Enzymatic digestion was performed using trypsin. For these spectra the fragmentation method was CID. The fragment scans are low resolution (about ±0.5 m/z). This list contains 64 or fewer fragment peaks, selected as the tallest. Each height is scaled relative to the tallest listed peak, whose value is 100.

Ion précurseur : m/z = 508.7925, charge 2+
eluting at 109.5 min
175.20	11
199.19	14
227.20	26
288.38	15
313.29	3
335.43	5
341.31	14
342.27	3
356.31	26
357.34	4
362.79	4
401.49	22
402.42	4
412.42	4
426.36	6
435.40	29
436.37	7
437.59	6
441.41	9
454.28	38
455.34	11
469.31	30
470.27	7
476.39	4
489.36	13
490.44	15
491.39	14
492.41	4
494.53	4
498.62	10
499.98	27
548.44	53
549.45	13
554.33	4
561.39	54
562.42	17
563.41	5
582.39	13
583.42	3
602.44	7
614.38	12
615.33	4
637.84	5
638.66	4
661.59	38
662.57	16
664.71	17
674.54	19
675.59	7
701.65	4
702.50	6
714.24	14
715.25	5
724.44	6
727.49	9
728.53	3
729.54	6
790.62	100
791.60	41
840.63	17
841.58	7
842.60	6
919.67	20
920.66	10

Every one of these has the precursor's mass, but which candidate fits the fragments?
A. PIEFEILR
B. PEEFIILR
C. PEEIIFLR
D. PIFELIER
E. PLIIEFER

The answer is PEEIIFLR, option C. Matched ions (b and y): 6 for A, 10 for B, 13 for C, 3 for D and 4 for E.

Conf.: 0.99
Annotated peaks: 175.20 is y1, 199.19 is a2, 227.20 is b2, 288.38 is y2, 356.31 is b3, 357.34 is b3 isotope, 435.40 is y3, 436.37 is y3 isotope, 441.41 is a4, 469.31 is b4, 470.27 is b4 isotope, 499.98 is parent-H2O^2+, 548.44 is y4, 549.45 is y4 isotope, 582.39 is b5, 583.42 is b5 isotope, 661.59 is y5, 662.57 is y5 isotope, 729.54 is b6, 790.62 is y6, 791.60 is y6 isotope, 842.60 is b7, 919.67 is y7, 920.66 is y7 isotope